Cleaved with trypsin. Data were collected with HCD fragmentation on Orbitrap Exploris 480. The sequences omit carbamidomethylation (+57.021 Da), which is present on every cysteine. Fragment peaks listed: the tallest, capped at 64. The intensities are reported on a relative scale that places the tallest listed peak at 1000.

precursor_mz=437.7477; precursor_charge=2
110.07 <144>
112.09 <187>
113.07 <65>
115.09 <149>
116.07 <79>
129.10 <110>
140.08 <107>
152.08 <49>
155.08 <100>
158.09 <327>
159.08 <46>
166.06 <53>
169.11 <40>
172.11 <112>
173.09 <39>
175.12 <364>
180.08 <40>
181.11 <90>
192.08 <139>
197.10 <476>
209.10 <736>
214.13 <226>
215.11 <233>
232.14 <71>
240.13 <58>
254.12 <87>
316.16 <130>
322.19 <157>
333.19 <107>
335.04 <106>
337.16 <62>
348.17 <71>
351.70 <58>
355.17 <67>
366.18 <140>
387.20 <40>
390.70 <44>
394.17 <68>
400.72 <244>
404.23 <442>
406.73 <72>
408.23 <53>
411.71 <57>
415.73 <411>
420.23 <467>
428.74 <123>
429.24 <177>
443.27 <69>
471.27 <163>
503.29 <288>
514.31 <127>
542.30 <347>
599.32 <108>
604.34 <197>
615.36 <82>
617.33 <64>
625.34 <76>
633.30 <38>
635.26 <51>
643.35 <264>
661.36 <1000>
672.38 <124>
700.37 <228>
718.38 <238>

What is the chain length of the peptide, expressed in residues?
Number of residues: 9.

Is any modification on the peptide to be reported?
No reportable modification.

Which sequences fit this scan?
GRGTVATGR (confident, 99%)

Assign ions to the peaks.
661.36 is y7, 197.10 is b2-NH3, 404.23 is y4, 175.12 is y1, 542.30 is b6, 158.09 is y1-NH3, 503.29 is y5, 643.35 is b7, 400.72 is y8-NH3²⁺, 215.11 is y2-NH3, 700.37 is b8, 214.13 is b2, 604.34 is y6, 112.09 is immonium R-NH3, 429.24 is p-NH3²⁺, 471.27 is b5, 316.16 is y3-NH3, 514.31 is a6, 672.38 is a8, 428.74 is p-H2O²⁺, 333.19 is y3, 155.08 is int(AT-H2O), 254.12 is b3-NH3, 615.36 is a7, 625.34 is b7-H2O, 232.14 is y2, 443.27 is a5, 355.17 is b4-NH3, 159.08 is int(GT), 387.20 is y4-NH3, 173.09 is int(AT)

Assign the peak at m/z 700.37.
m/z 700.37 is b8: the first 8 residues (GRGTVATG), charge 1+.